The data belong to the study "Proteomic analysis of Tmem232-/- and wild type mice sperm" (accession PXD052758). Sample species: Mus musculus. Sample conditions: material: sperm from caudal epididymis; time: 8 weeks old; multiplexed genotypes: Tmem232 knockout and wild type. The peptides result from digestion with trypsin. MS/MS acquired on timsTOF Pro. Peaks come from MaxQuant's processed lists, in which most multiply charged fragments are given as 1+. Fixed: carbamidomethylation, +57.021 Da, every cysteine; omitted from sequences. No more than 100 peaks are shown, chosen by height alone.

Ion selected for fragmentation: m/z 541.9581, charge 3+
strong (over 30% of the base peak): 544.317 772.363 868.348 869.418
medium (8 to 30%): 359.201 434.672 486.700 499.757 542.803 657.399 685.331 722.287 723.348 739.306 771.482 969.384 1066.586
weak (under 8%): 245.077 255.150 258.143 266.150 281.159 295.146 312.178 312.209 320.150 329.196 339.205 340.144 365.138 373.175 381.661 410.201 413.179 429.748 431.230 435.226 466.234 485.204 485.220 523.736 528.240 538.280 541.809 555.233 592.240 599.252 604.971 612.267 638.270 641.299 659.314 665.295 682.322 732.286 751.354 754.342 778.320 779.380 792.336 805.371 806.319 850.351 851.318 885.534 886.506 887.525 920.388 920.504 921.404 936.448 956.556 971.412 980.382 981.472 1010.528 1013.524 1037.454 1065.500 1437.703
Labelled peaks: 431.230 (y3 +QQR) | 544.317 (y4 +L) | 754.342 (b6) | 981.472 (b8 +LN)
Interpretation: DRATFYLNVLQQR (90%)
Precursor mass error: -0.3 ppm
Bond coverage: 4 of 12
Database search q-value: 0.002
Protein's organism: Mus musculus
Precursor neutral mass: 1622.852 Da
Order not fixed by the main ion series: D1-Y6, L7-N8, Q11-R13